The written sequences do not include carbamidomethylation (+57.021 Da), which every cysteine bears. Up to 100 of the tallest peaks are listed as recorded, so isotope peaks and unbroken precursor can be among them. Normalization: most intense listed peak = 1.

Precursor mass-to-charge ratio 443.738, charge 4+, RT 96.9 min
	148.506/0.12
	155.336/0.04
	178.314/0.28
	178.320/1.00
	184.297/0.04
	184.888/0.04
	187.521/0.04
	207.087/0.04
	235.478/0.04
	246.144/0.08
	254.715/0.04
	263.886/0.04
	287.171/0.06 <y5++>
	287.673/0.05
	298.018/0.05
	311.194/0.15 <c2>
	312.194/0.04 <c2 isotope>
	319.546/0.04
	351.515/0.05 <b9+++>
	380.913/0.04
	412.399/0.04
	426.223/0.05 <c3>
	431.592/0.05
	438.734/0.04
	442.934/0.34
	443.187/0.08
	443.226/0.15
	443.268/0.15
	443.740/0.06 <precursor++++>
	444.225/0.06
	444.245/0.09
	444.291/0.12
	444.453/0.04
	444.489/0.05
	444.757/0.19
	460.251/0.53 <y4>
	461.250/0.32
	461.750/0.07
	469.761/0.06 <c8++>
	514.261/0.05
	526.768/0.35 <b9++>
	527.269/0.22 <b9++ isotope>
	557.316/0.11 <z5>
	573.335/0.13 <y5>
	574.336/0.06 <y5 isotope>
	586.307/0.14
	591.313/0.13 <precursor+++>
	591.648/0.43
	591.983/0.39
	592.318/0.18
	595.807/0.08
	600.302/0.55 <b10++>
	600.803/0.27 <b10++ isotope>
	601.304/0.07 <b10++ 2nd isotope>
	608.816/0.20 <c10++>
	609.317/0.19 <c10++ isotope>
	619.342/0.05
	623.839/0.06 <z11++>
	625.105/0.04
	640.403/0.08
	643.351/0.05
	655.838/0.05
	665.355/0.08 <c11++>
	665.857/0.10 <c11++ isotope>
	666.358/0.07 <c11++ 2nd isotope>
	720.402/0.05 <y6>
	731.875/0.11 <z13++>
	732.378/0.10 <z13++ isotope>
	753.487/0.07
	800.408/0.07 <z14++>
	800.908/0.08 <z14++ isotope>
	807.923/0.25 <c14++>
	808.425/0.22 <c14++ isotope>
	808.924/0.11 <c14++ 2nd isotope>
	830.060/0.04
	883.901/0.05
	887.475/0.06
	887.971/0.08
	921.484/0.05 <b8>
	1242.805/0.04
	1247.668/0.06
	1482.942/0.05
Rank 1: RHDTQLAVMFIGLDR
Match confidence: about even
Lower-ranked matches: RHDTQLAVMFLGLDR [about even]
The I/L forms fit the peaks equally well.

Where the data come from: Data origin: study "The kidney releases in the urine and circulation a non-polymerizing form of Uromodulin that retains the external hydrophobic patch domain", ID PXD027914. Recorded for this sample: organism: Homo sapiens; method: Orbitrap Fusion Lumos, trypsin digest, EThcD. The peptides result from digestion with trypsin. The technique used to fragment the peptides was EThcD.